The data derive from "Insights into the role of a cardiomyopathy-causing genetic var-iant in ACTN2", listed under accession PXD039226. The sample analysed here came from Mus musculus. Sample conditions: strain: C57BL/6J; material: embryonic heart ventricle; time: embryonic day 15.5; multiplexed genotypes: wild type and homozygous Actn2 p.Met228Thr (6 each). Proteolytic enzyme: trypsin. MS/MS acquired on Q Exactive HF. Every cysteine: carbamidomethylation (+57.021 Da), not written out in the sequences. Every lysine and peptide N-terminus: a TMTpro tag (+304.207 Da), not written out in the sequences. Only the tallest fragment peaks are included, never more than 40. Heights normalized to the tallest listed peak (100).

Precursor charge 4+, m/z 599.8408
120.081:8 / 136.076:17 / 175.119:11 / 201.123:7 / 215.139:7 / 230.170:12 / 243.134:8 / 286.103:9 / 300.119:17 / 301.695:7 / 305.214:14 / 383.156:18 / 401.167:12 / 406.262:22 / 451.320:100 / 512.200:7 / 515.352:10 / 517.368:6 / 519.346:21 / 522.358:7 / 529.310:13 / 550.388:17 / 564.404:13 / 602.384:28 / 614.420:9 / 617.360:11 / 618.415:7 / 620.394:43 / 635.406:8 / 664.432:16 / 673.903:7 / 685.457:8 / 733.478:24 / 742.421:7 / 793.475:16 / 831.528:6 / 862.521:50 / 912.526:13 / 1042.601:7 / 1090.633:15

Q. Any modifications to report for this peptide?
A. None to report.

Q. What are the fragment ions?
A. 451.32 [y1 +K] | 550.39 [y2 +V] | 664.43 [y3 +N] | 793.48 [y4 +E] | 406.26 [b1 +T] | 519.35 [b2 +I] | 620.39 [b3 +T] | 733.48 [b4 +L] | 862.52 [b5 +E] | 1090.63 [b7 +VE] | 602.38 [b3-H2O] | 215.14 [int(IT)] | 243.13 [int(LE)] | 300.12 [int(PSD)] | 401.17 [int(PSDT)] | 305.21 [whole tag]

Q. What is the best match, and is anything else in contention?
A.
  TITLEVEPSDTIENVK | 99%

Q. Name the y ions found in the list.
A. y1, y2, y3 and y4.

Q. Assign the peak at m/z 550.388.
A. Ion y2 is the peak at m/z 550.388: the last 2 residues (VK), charge 1+.